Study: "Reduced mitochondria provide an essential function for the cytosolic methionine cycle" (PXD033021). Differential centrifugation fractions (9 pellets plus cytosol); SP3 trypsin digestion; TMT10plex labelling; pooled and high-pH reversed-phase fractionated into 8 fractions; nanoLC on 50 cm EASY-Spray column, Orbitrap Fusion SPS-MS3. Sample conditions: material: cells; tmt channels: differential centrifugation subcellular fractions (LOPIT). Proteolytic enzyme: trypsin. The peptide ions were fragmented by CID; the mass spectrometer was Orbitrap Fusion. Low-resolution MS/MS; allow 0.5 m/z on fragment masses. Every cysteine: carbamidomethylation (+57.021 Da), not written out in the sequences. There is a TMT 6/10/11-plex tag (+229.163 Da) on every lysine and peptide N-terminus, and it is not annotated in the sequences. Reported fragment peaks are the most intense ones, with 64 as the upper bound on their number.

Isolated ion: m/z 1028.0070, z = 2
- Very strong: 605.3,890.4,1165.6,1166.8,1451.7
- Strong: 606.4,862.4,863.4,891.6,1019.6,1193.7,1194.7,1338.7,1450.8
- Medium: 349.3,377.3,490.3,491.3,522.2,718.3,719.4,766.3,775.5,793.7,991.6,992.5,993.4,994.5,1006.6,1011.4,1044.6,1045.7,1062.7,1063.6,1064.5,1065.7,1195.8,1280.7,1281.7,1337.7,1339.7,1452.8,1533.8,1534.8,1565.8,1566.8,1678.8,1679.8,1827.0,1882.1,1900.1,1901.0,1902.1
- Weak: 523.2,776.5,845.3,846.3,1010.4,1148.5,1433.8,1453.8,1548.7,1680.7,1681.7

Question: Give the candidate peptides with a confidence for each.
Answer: {"FLDLGDTAMPNEFAER": "confident"}

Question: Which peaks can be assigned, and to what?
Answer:
522.2,y4
862.4,y7
993.4,y8
1165.6,y10
1280.7,y11
1337.7,y12
1450.8,y13
1565.8,y14
1678.8,y15
377.3,b1
490.3,b2
605.3,b3
718.3,b4
775.5,b5
890.4,b6
991.6,b7
1062.7,b8
1193.7,b9
1533.8,b12
845.3,y7-NH3
1148.5,y10-NH3
1433.8,y13-NH3
1548.7,y14-NH3
1044.6,b8-H2O
349.3,a1
491.3,b2 isotope
523.2,y4 isotope
606.4,b3 isotope
719.4,b4 isotope
776.5,b5 isotope
863.4,y7 isotope
992.5,b7 isotope
1063.6,b8 isotope

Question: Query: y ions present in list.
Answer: y4, y7, y8, y10, y11, y12, y13, y14 and y15.

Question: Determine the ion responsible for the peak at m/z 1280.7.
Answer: The signal at m/z 1280.7 corresponds to y11, namely the last 11 residues (DTAMPNEFAER), charge 1+.